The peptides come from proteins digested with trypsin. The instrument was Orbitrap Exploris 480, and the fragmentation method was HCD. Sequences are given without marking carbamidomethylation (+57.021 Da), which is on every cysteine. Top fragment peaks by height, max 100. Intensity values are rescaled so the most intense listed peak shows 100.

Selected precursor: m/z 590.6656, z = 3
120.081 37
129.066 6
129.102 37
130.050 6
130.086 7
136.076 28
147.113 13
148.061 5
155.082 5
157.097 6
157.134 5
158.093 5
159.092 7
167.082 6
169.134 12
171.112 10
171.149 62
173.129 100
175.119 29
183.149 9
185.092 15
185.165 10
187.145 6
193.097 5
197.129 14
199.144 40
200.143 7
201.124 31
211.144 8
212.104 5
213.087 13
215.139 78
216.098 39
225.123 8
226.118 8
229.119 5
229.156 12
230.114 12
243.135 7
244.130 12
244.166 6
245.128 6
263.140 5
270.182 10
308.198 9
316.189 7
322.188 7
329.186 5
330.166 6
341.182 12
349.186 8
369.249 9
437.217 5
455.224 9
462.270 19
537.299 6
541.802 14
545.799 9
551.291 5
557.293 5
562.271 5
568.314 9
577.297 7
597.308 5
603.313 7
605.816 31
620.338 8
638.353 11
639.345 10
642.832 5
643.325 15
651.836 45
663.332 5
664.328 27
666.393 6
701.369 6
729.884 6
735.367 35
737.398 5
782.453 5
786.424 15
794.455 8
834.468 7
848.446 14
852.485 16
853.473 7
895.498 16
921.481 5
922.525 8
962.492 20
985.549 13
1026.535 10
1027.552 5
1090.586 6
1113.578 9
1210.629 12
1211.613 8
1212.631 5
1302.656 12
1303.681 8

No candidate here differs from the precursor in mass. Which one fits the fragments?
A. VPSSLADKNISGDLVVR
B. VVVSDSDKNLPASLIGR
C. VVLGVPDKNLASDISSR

(C)

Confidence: 99%
Ion assignments:
  158.093 y1-NH3
  171.149 a2
  175.119 y1
  199.144 b2
  245.128 y2-NH3
  270.182 internal-VLG
  341.182 internal-PDK
  349.186 y3
  369.249 b4
  455.224 internal-PDKN
  462.270 y4
  545.799 y10(2+)
  568.314 internal-PDKNL
  577.297 y5
  603.313 y11(2+)
  639.345 internal-PDKNLA
  642.832 y12-H2O(2+)
  643.325 y12-NH3(2+)
  651.836 y12(2+)
  664.328 y6
  701.369 y13(2+)
  729.884 y14(2+)
  735.367 y7
  786.424 y15(2+)
  848.446 y8
  922.525 b9
  962.492 y9
  1090.586 y10
  1302.656 y12